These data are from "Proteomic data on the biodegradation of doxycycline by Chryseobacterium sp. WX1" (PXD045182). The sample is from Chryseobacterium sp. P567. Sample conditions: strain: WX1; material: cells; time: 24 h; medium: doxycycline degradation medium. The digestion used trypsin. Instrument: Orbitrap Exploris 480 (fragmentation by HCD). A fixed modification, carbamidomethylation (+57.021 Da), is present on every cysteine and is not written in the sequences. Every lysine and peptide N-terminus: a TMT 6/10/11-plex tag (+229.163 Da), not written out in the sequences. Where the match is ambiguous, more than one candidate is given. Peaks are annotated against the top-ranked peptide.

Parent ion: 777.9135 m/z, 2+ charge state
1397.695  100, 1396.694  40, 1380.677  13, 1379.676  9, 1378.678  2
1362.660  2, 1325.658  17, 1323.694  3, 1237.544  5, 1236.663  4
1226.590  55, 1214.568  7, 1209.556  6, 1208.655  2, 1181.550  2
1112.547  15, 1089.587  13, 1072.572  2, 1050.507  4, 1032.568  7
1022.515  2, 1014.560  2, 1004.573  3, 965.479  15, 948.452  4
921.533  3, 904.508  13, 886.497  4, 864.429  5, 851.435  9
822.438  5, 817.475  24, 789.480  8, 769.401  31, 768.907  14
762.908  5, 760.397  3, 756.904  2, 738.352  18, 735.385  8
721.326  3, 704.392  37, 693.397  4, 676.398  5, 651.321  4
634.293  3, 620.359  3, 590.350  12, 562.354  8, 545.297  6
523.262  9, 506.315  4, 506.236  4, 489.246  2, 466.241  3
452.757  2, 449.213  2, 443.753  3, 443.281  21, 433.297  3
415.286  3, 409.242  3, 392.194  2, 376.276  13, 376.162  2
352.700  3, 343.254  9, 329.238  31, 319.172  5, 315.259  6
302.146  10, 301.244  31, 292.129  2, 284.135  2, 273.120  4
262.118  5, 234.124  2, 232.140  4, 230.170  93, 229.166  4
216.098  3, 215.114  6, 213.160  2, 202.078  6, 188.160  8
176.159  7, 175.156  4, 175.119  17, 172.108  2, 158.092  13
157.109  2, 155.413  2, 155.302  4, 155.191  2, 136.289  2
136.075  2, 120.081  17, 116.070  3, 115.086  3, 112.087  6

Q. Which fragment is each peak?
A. 175.119 [y(1) +R] | 232.140 [y(2) +G] | 319.172 [y(3) +S] | 466.241 [y(4) +F] | 523.262 [y(5) +G] | 651.321 [y(6) +Q] | 738.352 [y(7) +S] | 851.435 [y(8) +I] | 965.479 [y(9) +N] | 1112.547 [y(10) +F] | 1226.590 [y(11) +N] | 329.238 [b(1) +V] | 443.281 [b(2) +N] | 590.350 [b(3) +F] | 704.392 [b(4) +N] | 817.475 [b(5) +I] | 904.508 [b(6) +S] | 1032.568 [b(7) +Q] | 1089.587 [b(8) +G] | 1236.663 [b(9) +F] | 1323.694 [b(10) +S] | 157.109 [y(1)-18] | 158.092 [y(1)-17] | 215.114 [y(2)-17] | 302.146 [y(3)-17] | 449.213 [y(4)-17] | 506.236 [y(5)-17] | 634.293 [y(6)-17] | 721.326 [y(7)-17] | 948.452 [y(9)-17] | 1209.556 [y(11)-17] | 886.497 [b(6)-18] | 1014.560 [b(7)-18] | 301.244 [a(1)] | 415.286 [a(2)] | 562.354 [a(3)] | 676.398 [a(4)] | 789.480 [a(5)] | 1004.573 [a(7)] | 1208.655 [a(9)] | 768.907 [p-18^2] | 769.401 [p-17^2] | 216.098 [SQ internal] | 234.124 [NF-28 internal] | 262.118 [NF internal] | 273.120 [SQG internal] | 292.129 [GFS internal] | 376.162 [NFN internal] | 489.246 [NFNI internal] | 112.087 [imm(R-17)] | 120.081 [imm(F)] | 230.170 [whole tag]

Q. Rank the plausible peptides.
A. VNFNISQGFSGR 99%

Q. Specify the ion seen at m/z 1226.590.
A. m/z 1226.590 is due to y(11), that is, the last 11 residues (NFNISQGFSGR), charge 1+.